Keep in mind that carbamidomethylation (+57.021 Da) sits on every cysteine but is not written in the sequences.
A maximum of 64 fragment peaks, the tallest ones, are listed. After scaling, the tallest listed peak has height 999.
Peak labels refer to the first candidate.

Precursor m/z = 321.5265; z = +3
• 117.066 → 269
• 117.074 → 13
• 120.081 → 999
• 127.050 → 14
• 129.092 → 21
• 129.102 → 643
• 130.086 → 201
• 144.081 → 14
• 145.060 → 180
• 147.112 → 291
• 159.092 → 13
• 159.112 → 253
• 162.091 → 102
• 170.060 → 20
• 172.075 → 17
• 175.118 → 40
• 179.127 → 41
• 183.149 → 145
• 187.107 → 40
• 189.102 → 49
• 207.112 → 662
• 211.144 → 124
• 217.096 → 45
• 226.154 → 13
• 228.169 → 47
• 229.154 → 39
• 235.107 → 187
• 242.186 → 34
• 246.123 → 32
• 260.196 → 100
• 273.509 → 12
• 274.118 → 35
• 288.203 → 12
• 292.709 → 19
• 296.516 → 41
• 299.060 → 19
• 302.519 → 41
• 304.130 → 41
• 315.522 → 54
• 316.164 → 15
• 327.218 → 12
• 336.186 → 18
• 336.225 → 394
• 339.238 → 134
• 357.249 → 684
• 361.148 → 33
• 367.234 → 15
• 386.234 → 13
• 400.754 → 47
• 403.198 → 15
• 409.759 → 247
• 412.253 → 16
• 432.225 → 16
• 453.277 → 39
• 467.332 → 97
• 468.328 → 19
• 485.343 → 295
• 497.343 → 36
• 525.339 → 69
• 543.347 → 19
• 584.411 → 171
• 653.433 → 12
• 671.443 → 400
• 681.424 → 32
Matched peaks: 147.11 [y1 +K], 260.20 [y2 +L], 357.25 [y3 +P], 179.13 [y3^2+], 485.34 [y4 +K], 584.41 [y5 +V], 292.71 [y5^2+], 671.44 [y6 +S], 336.23 [y6^2+], 409.76 [y7^2+ +F], 273.51 [y7^3+], 453.28 [y8^2+ +S], 302.52 [y8^3+], 145.06 [b2 +GS], 129.10 [y1-H2O], 130.09 [y1-NH3], 242.19 [y2-H2O], 339.24 [y3-H2O], 467.33 [y4-H2O], 653.43 [y6-H2O], 327.22 [y6-H2O^2+], 400.75 [y7-H2O^2+], 127.05 [b2-H2O], 274.12 [b3-H2O], 361.15 [b4-H2O], 117.07 [a2], 315.52 [precursor-H2O^3+], 159.11 [int(SV-CO)], 183.15 [int(PL-CO)], 187.11 [int(SV)], 207.11 [int(SF-CO)], 211.14 [int(PL)], 217.10 [int(SF-H2O)], 226.15 [int(KP)], 228.17 [int(VK)], 235.11 [int(SF)], 412.25 [int(SVKP)], 120.08 [imm. F]
Candidate peptides:
1. GSFSVKPLK (confidence 99%)
Modified residues: none; Calculated monoisotopic mass: 961.5597 Da; Matched intensity: 90%; Protein: E3 ubiquitin-protein ligase MGRN1 (MGRN1, O60291); Position in protein: 230-238; Organism: Homo sapiens; Neutral mass: 961.558 Da; Order not fixed by the main ion series: none

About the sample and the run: Source species: Homo sapiens. Fragmented using HCD.